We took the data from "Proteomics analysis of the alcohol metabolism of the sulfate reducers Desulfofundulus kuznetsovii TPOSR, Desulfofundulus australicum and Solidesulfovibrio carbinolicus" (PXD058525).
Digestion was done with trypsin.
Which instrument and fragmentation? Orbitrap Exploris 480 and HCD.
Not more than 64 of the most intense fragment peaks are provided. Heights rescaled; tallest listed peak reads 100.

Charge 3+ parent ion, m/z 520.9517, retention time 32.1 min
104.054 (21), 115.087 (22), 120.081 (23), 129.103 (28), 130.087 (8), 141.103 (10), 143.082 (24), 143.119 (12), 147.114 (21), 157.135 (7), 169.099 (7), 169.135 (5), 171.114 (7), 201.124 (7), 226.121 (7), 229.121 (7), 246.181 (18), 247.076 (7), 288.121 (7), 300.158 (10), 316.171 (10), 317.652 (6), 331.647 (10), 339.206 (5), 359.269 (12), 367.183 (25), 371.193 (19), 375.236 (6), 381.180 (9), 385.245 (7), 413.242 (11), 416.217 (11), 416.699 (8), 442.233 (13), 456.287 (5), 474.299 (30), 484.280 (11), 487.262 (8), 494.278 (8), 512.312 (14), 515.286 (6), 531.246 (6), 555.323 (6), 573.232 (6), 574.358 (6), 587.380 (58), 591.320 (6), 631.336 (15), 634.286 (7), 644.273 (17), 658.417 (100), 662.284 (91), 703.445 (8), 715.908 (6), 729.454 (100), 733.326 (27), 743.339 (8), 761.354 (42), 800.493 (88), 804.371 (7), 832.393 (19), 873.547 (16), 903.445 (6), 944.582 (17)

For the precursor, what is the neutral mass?
1559.833 Da, where the mass equals 3 times (m/z − 1.00728).

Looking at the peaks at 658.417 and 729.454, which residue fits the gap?
The gap comes to 71.037. The residue that fits is alanine (A), residue mass 71.037.

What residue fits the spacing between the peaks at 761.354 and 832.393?
Gap of 71.039 observed, consistent with residue mass 71.037 for alanine (A).

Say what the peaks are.
147.114 -> y1, 246.181 -> y2, 359.269 -> y3, 474.299 -> y4, 587.380 -> y5, 658.417 -> y6, 729.454 -> y7, 800.493 -> y8, 247.076 -> b2, 662.284 -> b6, 331.647 -> b6^2, 761.354 -> b7, 381.180 -> b7^2, 832.393 -> b8, 416.699 -> b8^2, 129.103 -> y1-18, 130.087 -> y1-17, 456.287 -> y4-18, 573.232 -> b5-18, 644.273 -> b6-18, 743.339 -> b7-18, 634.286 -> a6, 115.087 -> AA-28 internal, 143.082 -> AA internal, 143.119 -> AV-28 internal, 171.114 -> AV internal, 201.124 -> LD-28 internal, 229.121 -> LD internal, 288.121 -> SEA internal, 300.158 -> EAV internal, 371.193 -> EAVA internal, 413.242 -> ALDI internal, 416.217 -> KSEA internal, 104.054 -> M immonium

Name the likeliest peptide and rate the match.
1. MDKSEAVAAALDIVK (0.99)

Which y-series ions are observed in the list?
y1, y2, y3, y4, y5, y6, y7 and y8.

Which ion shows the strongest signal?
m/z 729.454 is y7: the last 7 residues (AALDIVK), charge 1+.

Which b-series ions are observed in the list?
b2, b6, b7 and b8.

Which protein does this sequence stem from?
Transcriptional regulator (C3Y92_02295, A0A4P6HGE6, Solidesulfovibrio carbinolicus), residues 1 to 15.